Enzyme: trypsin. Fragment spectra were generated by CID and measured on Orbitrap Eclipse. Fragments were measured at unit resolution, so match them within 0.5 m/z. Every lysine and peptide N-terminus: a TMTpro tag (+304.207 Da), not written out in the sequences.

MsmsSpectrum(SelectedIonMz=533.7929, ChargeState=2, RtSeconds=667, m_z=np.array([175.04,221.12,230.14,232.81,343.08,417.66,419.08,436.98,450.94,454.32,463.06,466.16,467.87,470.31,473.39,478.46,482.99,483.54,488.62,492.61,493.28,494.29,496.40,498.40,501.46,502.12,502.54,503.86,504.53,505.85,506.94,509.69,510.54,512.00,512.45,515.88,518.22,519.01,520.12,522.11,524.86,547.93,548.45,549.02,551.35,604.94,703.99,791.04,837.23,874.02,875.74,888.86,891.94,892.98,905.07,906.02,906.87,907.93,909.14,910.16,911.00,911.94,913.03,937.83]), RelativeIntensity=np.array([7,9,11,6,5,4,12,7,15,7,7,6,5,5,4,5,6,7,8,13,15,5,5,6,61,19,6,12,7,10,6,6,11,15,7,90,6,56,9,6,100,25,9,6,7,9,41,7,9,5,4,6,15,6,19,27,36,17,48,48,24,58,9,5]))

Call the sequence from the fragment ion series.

The 2+ precursor at m/z 533.7929 corresponds to a neutral mass of 1065.571 Da.

b series (read from the N-terminus; start 1.007, a proton):
b1 419.08: +418.07 = N with the terminal +304.21
b2 547.93: +128.85 = E
b3 604.94: +57.01 = G
b4 703.99: +99.05 = V
b5 791.04: +87.05 = S
Subtract the last b ion from the whole peptide (MH+, less water): 257.53 = tentatively A + W, or E + Q, or R + T, order unknown

Putting the steps together: NEGVS[gap 257.53]. This is not a full sequence.

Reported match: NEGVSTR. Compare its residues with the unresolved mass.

257.53 = TR (calculated 257.149)
Its calculated mass is 1065.574 Da, and the precursor gives 1065.571.

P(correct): 0.95
Ion assignments: 175.04 (y1), 419.08 (b1), 519.01 (y5), 524.86 (parent-18(2+)), 547.93 (b2), 604.94 (b3), 703.99 (b4), 791.04 (b5)